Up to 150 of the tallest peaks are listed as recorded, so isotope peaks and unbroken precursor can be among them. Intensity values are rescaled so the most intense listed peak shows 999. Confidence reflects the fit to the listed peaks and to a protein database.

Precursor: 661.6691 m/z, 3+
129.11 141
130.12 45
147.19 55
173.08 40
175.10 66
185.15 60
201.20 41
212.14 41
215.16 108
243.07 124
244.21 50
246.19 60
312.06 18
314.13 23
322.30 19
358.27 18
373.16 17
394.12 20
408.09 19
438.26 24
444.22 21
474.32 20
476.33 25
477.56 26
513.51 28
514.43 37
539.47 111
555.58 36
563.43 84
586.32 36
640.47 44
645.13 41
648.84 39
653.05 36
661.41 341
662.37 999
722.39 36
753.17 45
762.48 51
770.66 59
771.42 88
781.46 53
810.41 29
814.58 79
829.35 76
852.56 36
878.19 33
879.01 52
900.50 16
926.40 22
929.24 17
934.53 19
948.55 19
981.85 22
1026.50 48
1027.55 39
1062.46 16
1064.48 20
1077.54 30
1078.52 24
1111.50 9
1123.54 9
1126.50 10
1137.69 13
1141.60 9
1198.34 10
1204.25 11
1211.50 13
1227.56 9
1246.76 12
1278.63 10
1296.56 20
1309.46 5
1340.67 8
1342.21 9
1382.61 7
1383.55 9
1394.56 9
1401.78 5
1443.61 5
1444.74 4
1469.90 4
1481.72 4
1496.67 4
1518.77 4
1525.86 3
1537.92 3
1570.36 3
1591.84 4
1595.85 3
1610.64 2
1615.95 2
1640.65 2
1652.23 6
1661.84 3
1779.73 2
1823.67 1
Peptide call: LEISPSESNPPKDDLDVK, probability 99%
Mods: none; Calculated monoisotopic mass: 1981.9844 Da; Bonds covered: 12 of 17; Species: Xenopus laevis; Neutral mass: 1981.985 Da
Fragment annotation: y1-18 129.11, y1 147.19, a2 215.16, b2 243.07, y2 246.19, y4 474.32, b12(2+) 640.47, y13(2+) 722.39, y14(2+) 770.66, y15(2+) 814.58, y17-18(2+) 926.40, y8 929.24, y9 1026.50, y9 iso1 1027.55, y11 1227.56, b13 1394.56, y13 1443.61, y13 iso1 1444.74

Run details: The specimen is from Xenopus laevis. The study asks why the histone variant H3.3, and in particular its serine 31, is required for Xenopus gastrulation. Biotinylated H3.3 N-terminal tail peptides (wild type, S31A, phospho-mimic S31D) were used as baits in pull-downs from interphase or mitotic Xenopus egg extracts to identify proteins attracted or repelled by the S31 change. Sample conditions: material: egg extract; extract: biotinylated H3.3 N-terminal tail peptide pull-down, streptavidin beads. Digest: trypsin. Mass spectrometer Orbitrap Fusion, fragmentation HCD. Fragment tolerance: 0.5 m/z.